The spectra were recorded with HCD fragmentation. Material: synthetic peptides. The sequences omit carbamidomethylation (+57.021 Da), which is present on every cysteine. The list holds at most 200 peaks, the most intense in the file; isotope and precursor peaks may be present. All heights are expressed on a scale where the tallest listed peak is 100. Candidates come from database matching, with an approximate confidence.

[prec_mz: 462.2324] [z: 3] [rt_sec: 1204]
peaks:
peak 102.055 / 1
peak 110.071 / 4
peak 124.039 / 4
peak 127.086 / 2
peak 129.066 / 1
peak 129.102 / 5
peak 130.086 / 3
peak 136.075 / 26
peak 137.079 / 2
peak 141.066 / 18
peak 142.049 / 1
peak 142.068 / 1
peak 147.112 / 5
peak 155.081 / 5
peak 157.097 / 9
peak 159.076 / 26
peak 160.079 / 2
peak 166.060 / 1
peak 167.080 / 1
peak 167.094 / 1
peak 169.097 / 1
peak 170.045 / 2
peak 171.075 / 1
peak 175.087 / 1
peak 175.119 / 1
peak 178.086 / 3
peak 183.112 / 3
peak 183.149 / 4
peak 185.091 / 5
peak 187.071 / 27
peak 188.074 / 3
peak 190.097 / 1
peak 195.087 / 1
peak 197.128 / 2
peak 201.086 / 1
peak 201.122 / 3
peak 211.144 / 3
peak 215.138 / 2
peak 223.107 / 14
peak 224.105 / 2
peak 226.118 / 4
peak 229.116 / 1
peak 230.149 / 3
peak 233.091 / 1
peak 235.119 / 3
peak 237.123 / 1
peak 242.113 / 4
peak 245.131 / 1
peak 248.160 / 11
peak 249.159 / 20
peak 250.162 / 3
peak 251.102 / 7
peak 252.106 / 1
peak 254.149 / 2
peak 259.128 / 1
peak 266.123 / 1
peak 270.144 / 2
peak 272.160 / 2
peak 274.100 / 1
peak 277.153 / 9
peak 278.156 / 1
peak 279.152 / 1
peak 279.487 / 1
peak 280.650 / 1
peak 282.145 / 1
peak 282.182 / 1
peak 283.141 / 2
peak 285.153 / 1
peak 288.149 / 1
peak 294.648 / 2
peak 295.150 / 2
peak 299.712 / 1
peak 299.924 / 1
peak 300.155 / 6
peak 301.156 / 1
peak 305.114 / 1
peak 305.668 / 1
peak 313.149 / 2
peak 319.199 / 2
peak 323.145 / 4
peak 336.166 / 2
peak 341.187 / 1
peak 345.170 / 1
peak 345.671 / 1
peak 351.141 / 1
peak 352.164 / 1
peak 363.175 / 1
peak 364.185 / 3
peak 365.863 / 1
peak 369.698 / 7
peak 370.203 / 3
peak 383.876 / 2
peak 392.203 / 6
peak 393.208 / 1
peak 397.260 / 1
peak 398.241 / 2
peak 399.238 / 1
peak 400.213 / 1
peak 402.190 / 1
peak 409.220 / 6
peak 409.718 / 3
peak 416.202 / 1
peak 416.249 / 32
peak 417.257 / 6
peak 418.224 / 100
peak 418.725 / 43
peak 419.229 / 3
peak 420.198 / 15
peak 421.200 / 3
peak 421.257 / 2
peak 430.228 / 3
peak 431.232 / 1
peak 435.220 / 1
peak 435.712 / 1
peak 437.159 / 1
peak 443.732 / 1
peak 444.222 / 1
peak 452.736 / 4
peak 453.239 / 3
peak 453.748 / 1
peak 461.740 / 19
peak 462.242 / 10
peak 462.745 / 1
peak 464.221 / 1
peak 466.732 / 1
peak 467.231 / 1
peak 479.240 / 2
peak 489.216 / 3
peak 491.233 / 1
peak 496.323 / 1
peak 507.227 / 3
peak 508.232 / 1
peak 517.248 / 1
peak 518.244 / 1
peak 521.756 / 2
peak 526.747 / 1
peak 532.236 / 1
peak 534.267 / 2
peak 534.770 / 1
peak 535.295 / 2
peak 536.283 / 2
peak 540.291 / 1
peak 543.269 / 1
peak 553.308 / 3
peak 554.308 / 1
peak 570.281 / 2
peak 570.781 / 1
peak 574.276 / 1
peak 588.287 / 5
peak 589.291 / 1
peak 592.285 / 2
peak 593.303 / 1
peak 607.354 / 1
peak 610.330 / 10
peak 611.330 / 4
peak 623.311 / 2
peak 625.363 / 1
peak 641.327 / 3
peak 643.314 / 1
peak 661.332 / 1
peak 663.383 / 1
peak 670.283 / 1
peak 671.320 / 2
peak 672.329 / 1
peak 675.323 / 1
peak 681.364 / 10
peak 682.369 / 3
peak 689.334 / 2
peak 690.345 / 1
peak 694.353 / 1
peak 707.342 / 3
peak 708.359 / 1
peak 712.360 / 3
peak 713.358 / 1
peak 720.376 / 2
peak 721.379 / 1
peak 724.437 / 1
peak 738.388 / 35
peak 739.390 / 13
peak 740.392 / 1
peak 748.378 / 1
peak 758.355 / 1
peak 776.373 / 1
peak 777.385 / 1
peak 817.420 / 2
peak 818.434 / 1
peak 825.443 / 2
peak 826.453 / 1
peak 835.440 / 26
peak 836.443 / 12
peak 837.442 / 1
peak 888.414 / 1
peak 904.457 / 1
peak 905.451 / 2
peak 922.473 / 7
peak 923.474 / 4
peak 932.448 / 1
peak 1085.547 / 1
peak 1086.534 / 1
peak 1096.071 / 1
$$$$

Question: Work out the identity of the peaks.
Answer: 147.112 y1 +K, 248.160 y2 +T, 319.199 y3 +A, 416.249 y4 +P, 553.308 y5 +H, 610.330 y6 +G, 305.668 y6^2+, 681.364 y7 +A, 341.187 y7^2+, 738.388 y8 +G, 369.698 y8^2+, 835.440 y9 +P, 418.224 y9^2+, 922.473 y10 +S, 543.269 y11^2+ +Y, 400.213 y12^3+ +I, 187.071 b2 +GE, 300.155 b3 +I, 129.102 y1-H2O, 130.086 y1-NH3, 230.149 y2-H2O, 398.241 y4-H2O, 535.295 y5-H2O, 536.283 y5-NH3, 593.303 y6-NH3, 720.376 y8-H2O, 409.220 y9-H2O^2+, 904.457 y10-H2O, 905.451 y10-NH3, 452.736 y10-H2O^2+, 534.267 y11-H2O^2+, 282.145 b3-H2O, 532.236 b5-H2O, 159.076 a2, 272.160 a3, 127.086 int. PG-CO, 129.066 int. GA, 155.081 int. PG, 157.097 int. SP-CO, 167.080 int. SP-H2O, 167.094 int. GH-CO, 169.097 int. PA, 185.091 int. SP, 195.087 int. GH, 223.107 int. YS-CO, 226.118 int. PGA, 233.091 int. YS-H2O, 235.119 int. HP, 242.113 int. SPG, 249.159 int. IY-CO, 251.102 int. YS, 266.123 int. AGH, 270.144 int. PAT, 277.153 int. IY, 283.141 int. PGAG, 313.149 int. SPGA, 323.145 int. GAGH, 363.175 int. AGHP, 364.185 int. IYS, 420.198 int. PGAGH, 517.248 int. PGAGHP, 102.055 immonium E, 110.071 immonium H, 136.075 immonium Y, 137.079 immonium Y iso1, 160.079 a2 iso1, 188.074 b2 iso1, 250.162 int. IY-CO iso1, 252.106 int. YS iso1, 278.156 int. IY iso1, 301.156 b3 iso1, 370.203 y8^2+ iso1, 409.718 y9-H2O^2+ iso1, 418.725 y9^2+ iso1, 419.229 y9^2+ iso2, 421.200 int. PGAGH iso1, 453.239 y10-H2O^2+ iso1, 534.770 y11-H2O^2+ iso1, 554.308 y5 iso1, 611.330 y6 iso1, 682.369 y7 iso1, 721.379 y8-H2O iso1, 739.390 y8 iso1, 740.392 y8 iso2, 836.443 y9 iso1, 837.442 y9 iso2, 923.474 y10 iso1

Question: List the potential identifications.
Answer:
1) GEIYSPGAGHPATK: 99%